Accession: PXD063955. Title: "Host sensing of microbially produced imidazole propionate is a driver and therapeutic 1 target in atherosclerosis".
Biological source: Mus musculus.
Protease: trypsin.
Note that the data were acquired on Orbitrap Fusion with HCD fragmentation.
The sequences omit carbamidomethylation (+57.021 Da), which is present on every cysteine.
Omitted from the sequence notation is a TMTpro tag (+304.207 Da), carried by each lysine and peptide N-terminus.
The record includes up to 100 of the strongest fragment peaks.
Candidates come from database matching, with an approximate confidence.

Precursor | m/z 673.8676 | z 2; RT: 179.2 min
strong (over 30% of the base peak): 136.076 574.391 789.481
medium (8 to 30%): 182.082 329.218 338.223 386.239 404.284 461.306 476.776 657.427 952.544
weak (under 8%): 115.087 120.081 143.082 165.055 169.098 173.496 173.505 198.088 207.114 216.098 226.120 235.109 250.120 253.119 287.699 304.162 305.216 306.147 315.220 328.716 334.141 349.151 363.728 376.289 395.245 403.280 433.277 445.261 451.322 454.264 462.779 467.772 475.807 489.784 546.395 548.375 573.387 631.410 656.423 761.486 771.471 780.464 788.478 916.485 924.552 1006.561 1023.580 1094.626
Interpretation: VGLTNYAAAY [secure, 99%]
Modified residues: only the fixed ones; Precursor mass error: +0.3 ppm; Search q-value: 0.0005; Protein match: Large ribosomal subunit protein uL18 (Rpl5, P47962); Location: 90-99; Organism: Mus musculus; Termini: one end was not made by the enzyme; Residues whose order the peaks leave open: T4-N5
Peak assignments: 115.087 = internal AA-CO; 136.076 = imm Y; 143.082 = internal AA; 182.082 = y1; 198.088 = internal TN-H2O; 216.098 = internal TN; 235.109 = y2-H2O; 253.119 = y2; 305.216 = tag ion; 306.147 = y3-H2O; 349.151 = internal NYA; 376.289 = a1; 404.284 = b1; 461.306 = b2; 546.395 = a3; 574.391 = b3; 657.427 = b4-H2O; 761.486 = a5; 771.471 = b5-H2O; 789.481 = b5; 924.552 = a6; 952.544 = b6; 1006.561 = b7-NH3; 1023.580 = b7; 1094.626 = b8